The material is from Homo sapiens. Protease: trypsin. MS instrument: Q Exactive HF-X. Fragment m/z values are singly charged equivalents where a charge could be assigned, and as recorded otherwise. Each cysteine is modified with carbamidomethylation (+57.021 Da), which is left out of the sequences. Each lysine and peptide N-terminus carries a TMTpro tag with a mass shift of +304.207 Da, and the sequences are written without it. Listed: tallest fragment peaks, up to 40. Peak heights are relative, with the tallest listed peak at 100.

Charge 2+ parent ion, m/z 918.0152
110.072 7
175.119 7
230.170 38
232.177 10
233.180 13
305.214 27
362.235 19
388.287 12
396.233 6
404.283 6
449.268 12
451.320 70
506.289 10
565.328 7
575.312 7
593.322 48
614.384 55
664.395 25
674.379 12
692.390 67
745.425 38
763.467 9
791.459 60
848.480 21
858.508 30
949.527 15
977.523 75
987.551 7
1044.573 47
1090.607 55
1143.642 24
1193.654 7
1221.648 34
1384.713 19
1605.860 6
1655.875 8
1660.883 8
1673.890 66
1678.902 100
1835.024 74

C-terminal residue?
K = lysine.

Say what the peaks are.
451.320 is y1 +K; 614.384 is y2 +Y; 745.425 is y3 +M; 858.508 is y4 +L; 987.551 is y5 +E; 1044.573 is y6 +G; 1143.642 is y7 +V; 362.235 is b1 +G; 449.268 is b2 +S; 506.289 is b3 +G; 593.322 is b4 +S; 692.390 is b5 +V; 791.459 is b6 +V; 848.480 is b7 +G; 977.523 is b8 +E; 1090.607 is b9 +L; 1221.648 is b10 +M; 1384.713 is b11 +Y; 575.312 is b4-H2O; 674.379 is b5-H2O; 565.328 is a4; 664.395 is a5; 763.467 is a6; 949.527 is a8; 1193.654 is a10; 1835.024 is precursor; 305.214 is tag ion

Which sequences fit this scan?
GSGSVVGELMYK, probability 0.99

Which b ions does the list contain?
b1, b2, b3, b4, b5, b6, b7, b8, b9, b10 and b11.

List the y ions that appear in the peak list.
y1, y2, y3, y4, y5, y6 and y7.

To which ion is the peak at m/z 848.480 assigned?
m/z 848.480 is identified as b7, representing the first 7 residues (GSGSVVG), charge 1+.